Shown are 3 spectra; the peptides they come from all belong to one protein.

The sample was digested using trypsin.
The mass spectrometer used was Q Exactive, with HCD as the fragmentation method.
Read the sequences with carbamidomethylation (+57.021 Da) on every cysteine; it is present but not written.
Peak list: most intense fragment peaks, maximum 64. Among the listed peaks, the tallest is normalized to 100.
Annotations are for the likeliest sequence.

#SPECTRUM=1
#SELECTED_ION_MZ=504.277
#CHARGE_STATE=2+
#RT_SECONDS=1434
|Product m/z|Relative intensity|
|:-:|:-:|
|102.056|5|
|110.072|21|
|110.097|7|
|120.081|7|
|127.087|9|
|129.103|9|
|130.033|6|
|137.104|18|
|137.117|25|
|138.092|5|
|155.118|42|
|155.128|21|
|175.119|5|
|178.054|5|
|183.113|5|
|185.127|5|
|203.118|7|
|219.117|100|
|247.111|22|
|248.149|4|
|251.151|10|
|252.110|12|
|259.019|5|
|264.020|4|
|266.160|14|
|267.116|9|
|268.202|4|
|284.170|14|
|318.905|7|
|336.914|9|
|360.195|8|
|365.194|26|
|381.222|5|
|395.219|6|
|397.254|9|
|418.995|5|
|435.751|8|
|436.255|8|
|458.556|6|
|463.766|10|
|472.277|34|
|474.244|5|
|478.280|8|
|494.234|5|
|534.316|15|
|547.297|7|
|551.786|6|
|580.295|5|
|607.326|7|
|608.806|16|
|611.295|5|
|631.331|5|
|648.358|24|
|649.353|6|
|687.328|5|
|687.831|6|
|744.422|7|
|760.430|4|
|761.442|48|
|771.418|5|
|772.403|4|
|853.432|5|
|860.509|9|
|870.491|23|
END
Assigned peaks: y1 +K[Label:13C(6)15N(2)] = 155.13, y2 +E = 284.17, y3 +L = 397.25, y4 +H = 534.32, y5 +N = 648.36, y6 +I = 761.44, y6^2 = 381.22, y7 +V = 860.51, b2 +M[Oxidation]V = 247.11, b3 +I = 360.20, b4 +N = 474.24, b5 +H = 611.30, b7 +LE = 853.43, y1-18 = 137.12, y2-18 = 266.16, y5-17 = 631.33, y6-17 = 744.42, b2-64 = 183.11, b5-64 = 547.30, a2 = 219.12, parent-64^2 = 472.28, internal-HL = 251.15, internal-NH = 252.11, internal-INH = 365.19, internal-INHL = 478.28, internal-NHLE = 494.23, imm E = 102.06, imm H = 110.07
Plausible peptides:
1. M[Oxidation]VINHLEK[Label:13C(6)15N(2)] | near certain, 99%

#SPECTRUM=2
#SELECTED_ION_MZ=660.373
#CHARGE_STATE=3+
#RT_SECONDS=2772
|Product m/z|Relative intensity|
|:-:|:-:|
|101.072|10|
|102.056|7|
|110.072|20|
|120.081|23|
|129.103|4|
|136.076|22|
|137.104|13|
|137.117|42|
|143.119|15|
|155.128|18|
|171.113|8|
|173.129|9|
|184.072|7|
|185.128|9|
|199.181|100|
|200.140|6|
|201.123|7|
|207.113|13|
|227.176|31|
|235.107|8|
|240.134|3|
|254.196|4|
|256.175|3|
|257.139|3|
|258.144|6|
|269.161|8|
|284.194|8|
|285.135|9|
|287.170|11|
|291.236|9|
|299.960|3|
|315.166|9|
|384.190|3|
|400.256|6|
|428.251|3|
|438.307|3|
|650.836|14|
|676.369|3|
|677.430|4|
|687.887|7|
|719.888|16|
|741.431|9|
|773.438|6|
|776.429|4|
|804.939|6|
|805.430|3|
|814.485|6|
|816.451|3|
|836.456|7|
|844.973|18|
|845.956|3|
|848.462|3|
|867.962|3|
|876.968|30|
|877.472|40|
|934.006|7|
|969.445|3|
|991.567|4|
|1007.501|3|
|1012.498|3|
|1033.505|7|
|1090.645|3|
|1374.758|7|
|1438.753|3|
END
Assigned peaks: y1 +K[Label:13C(6)15N(2)] = 155.13, y2 +K[Label:13C(6)15N(2)] = 291.24, y3 +F = 438.31, y6 +GM[Oxidation]V = 741.43, y8 +LH = 991.57, y9 +V = 1090.65, y12^2 +SSS = 676.37, y13 +S = 1438.75, y13^2 = 719.89, y14^2 +I = 776.43, y15^2 +G = 804.94, y16^2 +S = 848.46, y17^2 +G = 876.97, b2 +IL = 227.18, b3 +G = 284.19, b5 +SG = 428.25, y1-18 = 137.12, y6-64 = 677.43, y7-64 = 814.49, y13-64^2 = 687.89, y17-64^2 = 844.97, y17-18^2 = 867.96, a2 = 199.18, a5 = 400.26, internal-LG-28 = 143.12, internal-LG = 171.11, internal-IS-28 = 173.13, internal-IS = 201.12, internal-LGS-18 = 240.13, internal-LGS = 258.14, internal-LGSG = 315.17, imm H = 110.07, imm F = 120.08, y17^2 iso1 = 877.47
Plausible peptides:
1. ILGSGISSSSVLHGM[Oxidation]VFK[Label:13C(6)15N(2)]K[Label:13C(6)15N(2)] | near certain, 99%

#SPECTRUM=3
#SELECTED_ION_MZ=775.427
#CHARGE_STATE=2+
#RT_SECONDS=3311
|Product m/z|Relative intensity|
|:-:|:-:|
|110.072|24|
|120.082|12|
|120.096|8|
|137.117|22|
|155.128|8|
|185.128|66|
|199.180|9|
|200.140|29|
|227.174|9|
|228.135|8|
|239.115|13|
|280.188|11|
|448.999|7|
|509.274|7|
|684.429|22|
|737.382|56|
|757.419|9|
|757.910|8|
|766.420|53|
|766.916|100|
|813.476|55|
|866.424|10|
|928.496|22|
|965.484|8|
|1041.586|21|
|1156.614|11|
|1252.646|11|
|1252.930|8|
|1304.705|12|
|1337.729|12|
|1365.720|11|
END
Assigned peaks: y1 +R[Label:13C(6)15N(4)] = 185.13, y6 = 684.43, y7 +E = 813.48, y8 +D = 928.50, y9 +I = 1041.59, y10 +D = 1156.61, b2 +NL = 228.14, b4 +R[Label:13C(6)15N(4)]D = 509.27, b6 +ID = 737.38, b7 +E = 866.42, b8 +V = 965.48, b11 +SSL = 1252.65, b12 +L = 1365.72, y11-18 = 1304.71, a2 = 200.14, a12 = 1337.73, parent-18^2 = 766.42, parent-17^2 = 766.92, internal-LL-28 = 199.18, internal-LL = 227.17
Plausible peptides:
1. NLR[Label:13C(6)15N(4)]DIDEVSSLLR[Label:13C(6)15N(4)] | near certain, 99%

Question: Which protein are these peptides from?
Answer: T-complex protein 1 subunit theta (CCT8, P50990, Homo sapiens).

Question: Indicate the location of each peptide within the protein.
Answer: MVINHLEK (55-62), NLRDIDEVSSLLR (153-165), ILGSGISSSSVLHGMVFKK (207-225).

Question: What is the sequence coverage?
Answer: The sequence coverage is 40 of 548 residues, equal to 7%.